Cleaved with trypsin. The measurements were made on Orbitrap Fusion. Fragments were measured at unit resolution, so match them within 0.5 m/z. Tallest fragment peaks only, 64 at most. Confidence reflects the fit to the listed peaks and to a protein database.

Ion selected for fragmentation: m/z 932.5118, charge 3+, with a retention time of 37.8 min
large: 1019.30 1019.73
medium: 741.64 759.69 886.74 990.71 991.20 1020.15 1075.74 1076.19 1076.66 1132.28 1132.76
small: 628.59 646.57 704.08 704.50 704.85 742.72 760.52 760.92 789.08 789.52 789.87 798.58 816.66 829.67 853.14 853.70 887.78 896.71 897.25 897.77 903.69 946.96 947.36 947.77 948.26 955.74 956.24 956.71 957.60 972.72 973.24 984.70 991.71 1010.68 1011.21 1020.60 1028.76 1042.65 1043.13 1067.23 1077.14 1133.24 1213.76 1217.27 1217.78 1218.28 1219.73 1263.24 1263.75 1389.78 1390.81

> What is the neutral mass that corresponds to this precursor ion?
From (m/z − 1.00728) × 3 we get 2794.514 Da.

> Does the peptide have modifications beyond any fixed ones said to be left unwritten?
No, none to report.

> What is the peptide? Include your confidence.
1. GGFTGLLLGSTSQGLLQHAAGPVYVVPR (99%)

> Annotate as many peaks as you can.
b7-H2O 628.59, b7 646.57, y13²⁺ 704.08, b8-H2O 741.64, b8-H2O M+1 742.72, b8 759.69, y15²⁺ 789.08, b9-H2O 798.58, b9 816.66, y7 829.67, y16²⁺ 853.14, y8 886.74, y8 M+1 887.78, y17²⁺ 896.71, b10 903.69, b20²⁺ 955.74, y9 957.60, y19²⁺ 990.71, y20²⁺ 1019.30, y10 1028.76, y21²⁺ 1075.74, y22²⁺ 1132.28, b13 1219.73

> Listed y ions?
y7, y8, y9, y10, y13, y15, y16, y17, y19, y20, y21 and y22.

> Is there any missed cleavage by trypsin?
There are none.

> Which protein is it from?
UspA domain protein (Blon_2144, B7GUQ9, Bifidobacterium longum), residues 262 to 289.